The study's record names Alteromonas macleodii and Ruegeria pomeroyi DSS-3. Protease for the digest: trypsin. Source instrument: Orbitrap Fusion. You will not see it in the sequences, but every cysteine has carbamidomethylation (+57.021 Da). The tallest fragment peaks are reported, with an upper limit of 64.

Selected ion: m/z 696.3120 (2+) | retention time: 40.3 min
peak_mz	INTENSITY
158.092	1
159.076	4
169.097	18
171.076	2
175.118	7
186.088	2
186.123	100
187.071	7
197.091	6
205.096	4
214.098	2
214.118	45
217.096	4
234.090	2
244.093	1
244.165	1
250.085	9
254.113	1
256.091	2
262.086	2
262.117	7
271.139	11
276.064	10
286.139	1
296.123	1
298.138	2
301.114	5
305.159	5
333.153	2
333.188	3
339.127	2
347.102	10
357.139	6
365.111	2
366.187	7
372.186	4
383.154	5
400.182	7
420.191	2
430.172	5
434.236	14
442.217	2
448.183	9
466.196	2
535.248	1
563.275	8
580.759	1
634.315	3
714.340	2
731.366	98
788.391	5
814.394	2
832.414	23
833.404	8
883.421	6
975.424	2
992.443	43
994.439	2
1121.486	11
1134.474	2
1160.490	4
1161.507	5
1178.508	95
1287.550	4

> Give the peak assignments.
175.118: y1 +R; 333.188: y3 +SA; 434.236: y4 +T; 563.275: y5 +E; 634.315: y6 +A; 731.366: y7 +P; 366.187: y7++; 832.414: y8 +T; 992.443: y9 +C; 1121.486: y10 +E; 1178.508: y11 +G; 214.118: b2 +NV; 271.139: b3 +G; 400.182: b4 +E; 158.092: y1-NH3; 714.340: y7-NH3; 975.424: y9-NH3; 1160.490: y11-H2O; 197.091: b2-NH3; 254.113: b3-NH3; 383.154: b4-NH3; 186.123: a2; 372.186: a4; 159.076: int(SA); 169.097: int(PA); 187.071: int(GE); 234.090: int(CT-CO); 262.086: int(CT); 286.139: int(VGE); 298.138: int(PAE); 347.102: int(GEC); 430.172: int(CTPA)

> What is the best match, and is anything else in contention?
NVGECTPAETSAR, very strong